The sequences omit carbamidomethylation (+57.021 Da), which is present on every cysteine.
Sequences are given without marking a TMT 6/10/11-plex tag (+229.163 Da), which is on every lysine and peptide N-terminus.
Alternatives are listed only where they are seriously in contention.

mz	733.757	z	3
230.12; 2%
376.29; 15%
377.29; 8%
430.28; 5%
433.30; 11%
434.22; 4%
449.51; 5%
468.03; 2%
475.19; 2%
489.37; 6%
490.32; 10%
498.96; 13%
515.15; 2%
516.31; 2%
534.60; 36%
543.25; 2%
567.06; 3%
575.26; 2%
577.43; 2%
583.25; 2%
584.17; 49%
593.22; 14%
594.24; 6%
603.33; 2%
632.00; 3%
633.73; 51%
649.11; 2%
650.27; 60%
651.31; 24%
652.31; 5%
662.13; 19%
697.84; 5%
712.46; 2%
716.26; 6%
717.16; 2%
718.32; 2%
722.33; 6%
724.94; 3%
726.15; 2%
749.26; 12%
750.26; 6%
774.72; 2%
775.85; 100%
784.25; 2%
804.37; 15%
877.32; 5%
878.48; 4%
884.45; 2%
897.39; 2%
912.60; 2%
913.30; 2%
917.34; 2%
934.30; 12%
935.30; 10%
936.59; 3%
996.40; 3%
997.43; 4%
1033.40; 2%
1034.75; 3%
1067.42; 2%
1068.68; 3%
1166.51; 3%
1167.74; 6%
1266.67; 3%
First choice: SIPEGALVAVVGQVGCGK, probability 99%
Modified residues: only the fixed ones | Molecular formula: C91[13C]8H169N23[15N]2O28S | Share of listed intensity explained: 78% | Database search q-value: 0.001 | From protein: Multidrug resistance-associated protein 1 (ABCC1, P33527) | Organism: Homo sapiens | Peptide ends: one end was not made by the enzyme
Interpreted peaks:
376.29,y1+
433.30,y2+
593.22,y3+
650.27,y4+
749.26,y5+
877.32,y6+
934.30,y7+
1033.40,y8+
567.06,y9++
430.28,b2+
784.25,b6+
897.39,b7+
996.40,b8+
498.96,b8++
1067.42,b9+
534.60,b9++
1166.51,b10+
584.17,b10++
633.73,b11++
662.13,b12++
775.85,b14++
804.37,b15++
434.22,y2+ isotope
594.24,y3+ isotope
651.31,y4+ isotope
750.26,y5+ isotope

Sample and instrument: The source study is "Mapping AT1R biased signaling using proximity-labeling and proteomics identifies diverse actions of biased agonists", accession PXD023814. The origin of the sample is Homo sapiens. Recorded for this sample: material: cells (streptavidin-enriched proximity-labeled proteins); genotype: doxycycline-inducible AT1R-APEX overexpression; extract: biotin-streptavidin enrichment; method: TMT multiplexed labeling, Orbitrap. The digestion used trypsin. Fragmented using CID. Fragment tolerance: 0.5 m/z.